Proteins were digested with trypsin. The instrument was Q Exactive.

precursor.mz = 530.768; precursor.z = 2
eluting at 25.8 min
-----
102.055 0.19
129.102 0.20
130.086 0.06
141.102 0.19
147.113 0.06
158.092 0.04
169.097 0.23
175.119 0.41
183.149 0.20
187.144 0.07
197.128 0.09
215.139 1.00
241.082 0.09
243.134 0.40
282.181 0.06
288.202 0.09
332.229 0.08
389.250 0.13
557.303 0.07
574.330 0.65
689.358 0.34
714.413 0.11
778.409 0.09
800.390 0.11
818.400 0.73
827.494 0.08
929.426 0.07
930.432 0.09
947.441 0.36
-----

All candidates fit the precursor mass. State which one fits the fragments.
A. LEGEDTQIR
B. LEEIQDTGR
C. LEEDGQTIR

Answer: C
Matched b and y ion counts: 5 for A, 5 for B and 8 for C.

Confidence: very high, 99%
Peak annotations:
- y1, 175.119
- y2, 288.202
- y3, 389.250
- y5, 574.330
- y6, 689.358
- y7, 818.400
- y8, 947.441
- b2, 243.134
- y1-NH3, 158.092
- y5-NH3, 557.303
- y7-H2O, 800.390
- y8-H2O, 929.426
- a2, 215.139
- E immonium, 102.055